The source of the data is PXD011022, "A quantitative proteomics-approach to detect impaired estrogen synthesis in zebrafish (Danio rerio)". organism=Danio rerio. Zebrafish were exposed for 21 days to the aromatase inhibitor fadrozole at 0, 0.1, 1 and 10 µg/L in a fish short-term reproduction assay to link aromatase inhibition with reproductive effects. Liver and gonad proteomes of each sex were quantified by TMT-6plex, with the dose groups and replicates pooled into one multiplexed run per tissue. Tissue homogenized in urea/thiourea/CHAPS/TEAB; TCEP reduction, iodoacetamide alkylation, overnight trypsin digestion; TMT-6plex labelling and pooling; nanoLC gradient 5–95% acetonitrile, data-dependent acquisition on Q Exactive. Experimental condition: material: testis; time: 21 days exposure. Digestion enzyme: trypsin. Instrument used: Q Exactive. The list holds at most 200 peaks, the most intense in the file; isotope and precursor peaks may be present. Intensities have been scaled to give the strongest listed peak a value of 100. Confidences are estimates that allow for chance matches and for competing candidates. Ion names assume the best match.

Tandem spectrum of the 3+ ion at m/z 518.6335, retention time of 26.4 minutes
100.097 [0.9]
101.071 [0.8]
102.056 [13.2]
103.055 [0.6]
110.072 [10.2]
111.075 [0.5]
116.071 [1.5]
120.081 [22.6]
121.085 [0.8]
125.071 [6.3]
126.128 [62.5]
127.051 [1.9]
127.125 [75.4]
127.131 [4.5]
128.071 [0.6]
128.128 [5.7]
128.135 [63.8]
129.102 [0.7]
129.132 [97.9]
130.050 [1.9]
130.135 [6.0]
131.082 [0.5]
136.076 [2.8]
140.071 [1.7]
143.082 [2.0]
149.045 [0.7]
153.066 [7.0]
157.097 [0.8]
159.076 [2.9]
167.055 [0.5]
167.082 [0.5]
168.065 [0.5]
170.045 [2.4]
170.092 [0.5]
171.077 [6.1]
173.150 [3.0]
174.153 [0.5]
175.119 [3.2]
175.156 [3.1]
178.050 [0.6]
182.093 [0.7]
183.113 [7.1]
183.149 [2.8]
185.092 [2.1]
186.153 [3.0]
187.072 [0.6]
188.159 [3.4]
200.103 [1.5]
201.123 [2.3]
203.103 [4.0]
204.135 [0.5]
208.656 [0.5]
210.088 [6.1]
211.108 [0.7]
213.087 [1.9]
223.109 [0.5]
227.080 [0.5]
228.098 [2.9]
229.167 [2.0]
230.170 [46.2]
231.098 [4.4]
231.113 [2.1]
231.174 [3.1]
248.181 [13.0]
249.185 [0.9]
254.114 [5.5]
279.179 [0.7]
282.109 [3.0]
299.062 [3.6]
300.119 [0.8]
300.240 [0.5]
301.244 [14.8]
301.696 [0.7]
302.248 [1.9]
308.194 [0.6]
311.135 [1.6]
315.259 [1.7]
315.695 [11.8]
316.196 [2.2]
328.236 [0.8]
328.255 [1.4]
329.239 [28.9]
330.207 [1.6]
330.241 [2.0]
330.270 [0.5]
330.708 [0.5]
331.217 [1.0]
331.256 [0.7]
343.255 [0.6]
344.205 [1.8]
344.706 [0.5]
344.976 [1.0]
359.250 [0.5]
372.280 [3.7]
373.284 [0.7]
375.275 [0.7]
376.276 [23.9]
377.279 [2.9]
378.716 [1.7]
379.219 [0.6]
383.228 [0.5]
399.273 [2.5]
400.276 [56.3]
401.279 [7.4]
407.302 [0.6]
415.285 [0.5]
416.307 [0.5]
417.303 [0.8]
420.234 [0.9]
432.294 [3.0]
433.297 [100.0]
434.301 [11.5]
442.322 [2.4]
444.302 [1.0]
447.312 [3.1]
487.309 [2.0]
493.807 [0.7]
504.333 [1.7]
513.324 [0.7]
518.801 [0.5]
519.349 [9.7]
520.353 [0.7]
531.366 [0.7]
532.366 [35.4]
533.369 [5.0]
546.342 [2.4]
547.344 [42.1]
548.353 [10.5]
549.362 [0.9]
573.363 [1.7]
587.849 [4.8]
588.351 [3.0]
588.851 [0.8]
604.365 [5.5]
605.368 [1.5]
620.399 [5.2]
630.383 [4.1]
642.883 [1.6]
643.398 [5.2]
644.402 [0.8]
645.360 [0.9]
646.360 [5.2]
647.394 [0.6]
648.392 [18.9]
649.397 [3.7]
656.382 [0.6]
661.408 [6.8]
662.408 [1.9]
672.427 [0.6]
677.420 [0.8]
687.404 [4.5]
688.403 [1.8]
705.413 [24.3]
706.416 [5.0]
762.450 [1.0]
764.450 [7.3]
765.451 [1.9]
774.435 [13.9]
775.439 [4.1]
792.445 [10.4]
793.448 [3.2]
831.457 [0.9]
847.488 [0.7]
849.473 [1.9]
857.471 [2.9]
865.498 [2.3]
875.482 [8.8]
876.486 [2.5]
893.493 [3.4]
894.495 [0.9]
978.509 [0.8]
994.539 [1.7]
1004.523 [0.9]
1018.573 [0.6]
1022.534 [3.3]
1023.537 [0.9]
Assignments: 102.06 is imm. E; 120.08 is imm. F; 121.09 is imm. F isotope; 126.13 is tag reporter; 127.13 is tag reporter; 127.13 is tag reporter; 128.13 is tag reporter; 128.14 is tag reporter; 129.10 is int. VG-CO; 129.13 is tag reporter; 130.14 is tag reporter; 131.08 is int. TG-CO; 157.10 is int. VG; 159.08 is int. TG; 203.10 is int. TE-CO; 213.09 is int. TE-H2O; 230.17 is intact tag; 231.10 is int. TE; 231.17 is intact tag isotope; 301.24 is a1+; 302.25 is a1+ isotope; 329.24 is b1+; 330.24 is b1+ isotope; 359.25 is y1-NH3+; 372.28 is a2+; 373.28 is a2+ isotope; 376.28 is y1+; 377.28 is y1+ isotope; 400.28 is b2+; 401.28 is b2+ isotope; 415.29 is y2-H2O+; 433.30 is y2+; 434.30 is y2+ isotope; 532.37 is y3+; 533.37 is y3+ isotope; 547.34 is b3+; 548.35 is b3+ isotope; 620.40 is a4+; 630.38 is b4-H2O+; 643.40 is y4-H2O+; 644.40 is y4-H2O+ isotope; 648.39 is b4+; 649.40 is b4+ isotope; 661.41 is y4+; 662.41 is y4+ isotope; 677.42 is a5+; 687.40 is b5-H2O+; 688.40 is b5-H2O+ isotope; 705.41 is b5+; 706.42 is b5+ isotope; 762.45 is y5+; 764.45 is a6+; 765.45 is a6+ isotope; 774.44 is b6-H2O+; 775.44 is b6-H2O+ isotope; 792.45 is b6+; 793.45 is b6+ isotope; 865.50 is a7+; 875.48 is b7-H2O+; 876.49 is b7-H2O+ isotope; 893.49 is b7+; 894.50 is b7+ isotope; 994.54 is a8+; 1004.52 is b8-H2O+; 1022.53 is b8+; 1023.54 is b8+ isotope
Potential peptides: {"[+229.1629]-VAFTGSTEVGK[+229.1629]": "99%"}
Chemical formula: C64[13C]8H118N14[15N]2O21
Monoisotopic mass: 1552.8867 Da
Precursor mass error: -5.1 ppm
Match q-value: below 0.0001
Protein's organism: Danio rerio